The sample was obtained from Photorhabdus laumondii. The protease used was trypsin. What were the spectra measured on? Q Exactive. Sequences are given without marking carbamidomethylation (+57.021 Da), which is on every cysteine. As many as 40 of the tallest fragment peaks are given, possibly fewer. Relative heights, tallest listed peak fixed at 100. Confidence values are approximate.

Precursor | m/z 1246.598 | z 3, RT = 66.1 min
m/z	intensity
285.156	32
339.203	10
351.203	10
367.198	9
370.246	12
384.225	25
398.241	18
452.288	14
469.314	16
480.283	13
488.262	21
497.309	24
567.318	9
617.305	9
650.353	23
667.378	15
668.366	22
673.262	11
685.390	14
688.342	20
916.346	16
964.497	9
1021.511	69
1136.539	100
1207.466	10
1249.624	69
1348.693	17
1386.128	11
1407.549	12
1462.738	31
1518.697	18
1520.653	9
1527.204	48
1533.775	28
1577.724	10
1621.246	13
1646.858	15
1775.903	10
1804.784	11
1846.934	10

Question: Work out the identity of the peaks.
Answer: 351.203 is y3, 488.262 is y4, 617.305 is y5, 688.342 is y6, 964.497 is y8, 1021.511 is y9, 1136.539 is y10, 1249.624 is y11, 1348.693 is y12, 1462.738 is y13, 1533.775 is y14, 1646.858 is y15, 1775.903 is y16, 1846.934 is y17, 1527.204 is y27 2+, 1577.724 is y28 2+, 1621.246 is y29 2+, 384.225 is b4, 497.309 is b5, 685.390 is b7, 1518.697 is y27-NH3 2+, 367.198 is b4-NH3, 480.283 is b5-NH3, 567.318 is b6-NH3, 667.378 is b7-H2O, 668.366 is b7-NH3, 469.314 is a5, 285.156 is LGN internal, 398.241 is LGNL internal, 673.262 is PSVCND internal

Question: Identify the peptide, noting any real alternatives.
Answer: {"VLGNLSTPSVCNDQDYQAELANVIN(deam)GYIAEHGFK": "secure"}

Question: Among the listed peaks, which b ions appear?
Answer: b4, b5 and b7.

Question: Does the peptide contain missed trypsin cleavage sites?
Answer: No missed sites.

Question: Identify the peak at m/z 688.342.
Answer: The ion at m/z 688.342 is y6, corresponding to the last 6 residues (AEHGFK), charge 1+.